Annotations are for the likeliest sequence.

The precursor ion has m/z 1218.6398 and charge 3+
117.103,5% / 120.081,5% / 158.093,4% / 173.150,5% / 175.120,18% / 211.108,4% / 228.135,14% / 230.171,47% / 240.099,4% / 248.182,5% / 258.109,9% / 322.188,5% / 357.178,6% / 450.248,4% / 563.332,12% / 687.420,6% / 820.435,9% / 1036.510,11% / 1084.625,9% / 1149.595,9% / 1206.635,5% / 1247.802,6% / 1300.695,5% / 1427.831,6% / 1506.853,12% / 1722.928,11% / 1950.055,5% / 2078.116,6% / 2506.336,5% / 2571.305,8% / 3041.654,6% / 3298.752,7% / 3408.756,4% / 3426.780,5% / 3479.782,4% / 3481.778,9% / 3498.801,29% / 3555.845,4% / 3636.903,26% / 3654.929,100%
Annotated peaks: y1 (175.120) | y2 (322.188) | y3 (450.248) | y4 (563.332) | y6 (820.435) | y8 (1036.510) | y9 (1149.595) | y10 (1506.853) | y12 (1722.928) | y14 (1950.055) | y15 (2078.116) | y24 (3426.780) | b2 (228.135) | b3 (357.178) | b7 (1084.625) | b9 (1300.695) | b25 (3479.782) | y1-NH3 (158.093) | y24-H2O (3408.756) | b2-NH3 (211.108) | imm. F (120.081) | tag ion (230.171)
Suggested sequence: VQEQELK[TMT6plex]SEFEQNLSEK[TMT6plex]LSEQELQFR
Estimated probability: 0.99
Alternatives: none close
Modifications: a TMT 6/10/11-plex tag on K7 and a TMT 6/10/11-plex tag on K17; Theoretical neutral mass: 3652.8990 Da; Mass error: -0.4 ppm; Matched intensity: 46%; Bonds covered: 15 of 25; Protein's organism: Homo sapiens; Precursor neutral mass: 3652.898 Da

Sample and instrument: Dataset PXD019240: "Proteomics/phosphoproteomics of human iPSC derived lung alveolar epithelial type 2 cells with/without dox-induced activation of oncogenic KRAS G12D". Organism: Homo sapiens. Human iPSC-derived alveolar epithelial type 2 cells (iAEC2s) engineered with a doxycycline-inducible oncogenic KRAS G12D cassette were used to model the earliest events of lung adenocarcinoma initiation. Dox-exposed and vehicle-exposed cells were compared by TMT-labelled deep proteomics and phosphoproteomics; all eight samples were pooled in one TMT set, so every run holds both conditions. Recorded for this sample: strain: iPSC line with NKX2-1 GFP and SFTPC tdTomato reporters; material: iPSC-derived alveolar epithelial type 2 cells; genotype: doxycycline-inducible KRAS G12D in AAVS1; extract: whole proteome; tmt mix: doxycycline vs vehicle. enzyme=trypsin. MS instrument: Q Exactive HF-X. The peak lists were processed by MaxQuant, which moves fragments of known charge to their 1+ m/z.